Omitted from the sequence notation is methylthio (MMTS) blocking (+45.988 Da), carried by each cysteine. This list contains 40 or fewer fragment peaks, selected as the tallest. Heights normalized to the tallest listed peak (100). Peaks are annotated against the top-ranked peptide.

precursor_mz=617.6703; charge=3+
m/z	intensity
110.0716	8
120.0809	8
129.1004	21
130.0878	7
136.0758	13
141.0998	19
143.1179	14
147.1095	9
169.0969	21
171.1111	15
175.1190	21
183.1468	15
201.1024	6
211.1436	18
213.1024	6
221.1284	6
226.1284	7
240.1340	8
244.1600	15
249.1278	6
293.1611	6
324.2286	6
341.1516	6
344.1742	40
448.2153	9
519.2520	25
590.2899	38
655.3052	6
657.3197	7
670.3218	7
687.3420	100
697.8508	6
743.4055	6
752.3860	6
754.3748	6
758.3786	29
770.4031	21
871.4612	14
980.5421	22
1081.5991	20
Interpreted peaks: 143.1179 [a2] | 169.0969 [internal-AP] | 171.1111 [b2] | 175.1190 [y1] | 211.1436 [internal-IP] | 240.1340 [internal-APA] | 324.2286 [internal-IPL] | 344.1742 [y7++] | 448.2153 [y4] | 519.2520 [y5] | 590.2899 [y6] | 657.3197 [b6] | 670.3218 [y7-NH3] | 687.3420 [y7] | 752.3860 [b7-H2O] | 758.3786 [y8] | 770.4031 [b7] | 871.4612 [y9] | 980.5421 [b9] | 1081.5991 [y11]
What it could be:
1. VAEDNKIPLIAPAATGDR - secure, 99%
Modified residues: none
Chemical formula: C80H135N23O27
Precursor error: -0.4 ppm
Precursor neutral mass: 1849.989 Da

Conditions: The sample originates from Campylobacter jejuni subsp. jejuni 81116. Recorded for this sample: strain: 81116; genome: CP000814; material: cells; extract: periplasmic proteins (osmotic shock, TCA precipitation); medium: BHI with 5% fetal bovine serum; time: 16-18 h; setting: microaerobic, 37 °C. Digest: trypsin. MS/MS acquired on Q Exactive.